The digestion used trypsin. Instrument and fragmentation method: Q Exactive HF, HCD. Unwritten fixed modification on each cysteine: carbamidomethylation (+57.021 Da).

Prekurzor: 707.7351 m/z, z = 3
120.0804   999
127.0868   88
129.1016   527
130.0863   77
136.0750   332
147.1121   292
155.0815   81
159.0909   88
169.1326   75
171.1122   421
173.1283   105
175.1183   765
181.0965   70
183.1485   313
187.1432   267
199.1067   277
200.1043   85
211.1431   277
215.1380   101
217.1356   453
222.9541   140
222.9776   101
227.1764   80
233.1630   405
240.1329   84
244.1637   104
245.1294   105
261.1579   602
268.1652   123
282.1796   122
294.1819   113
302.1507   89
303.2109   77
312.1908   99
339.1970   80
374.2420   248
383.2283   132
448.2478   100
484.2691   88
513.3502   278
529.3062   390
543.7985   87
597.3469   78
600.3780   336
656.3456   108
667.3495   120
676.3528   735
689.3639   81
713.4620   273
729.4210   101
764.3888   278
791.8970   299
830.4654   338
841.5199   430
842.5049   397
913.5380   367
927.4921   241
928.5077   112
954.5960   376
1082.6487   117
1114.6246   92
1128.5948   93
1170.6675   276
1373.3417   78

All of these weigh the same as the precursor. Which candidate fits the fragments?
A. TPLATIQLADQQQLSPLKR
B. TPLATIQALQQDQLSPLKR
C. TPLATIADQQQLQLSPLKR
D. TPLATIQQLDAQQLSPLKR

Answer: C
Matched b and y ions stand at 10 for A, 10 for B, 12 for C and 10 for D.

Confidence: confident, 99%
Peak annotations: 171.1122 a2; 175.1183 y1; 181.0965 b2-18; 199.1067 b2; 282.1796 int PLA; 294.1819 b3-18; 303.2109 y2; 312.1908 b3; 383.2283 b4; 484.2691 b5; 513.3502 y4; 597.3469 y10-17^2+; 600.3780 y5; 713.4620 y6; 841.5199 y7; 954.5960 y8; 1082.6487 y9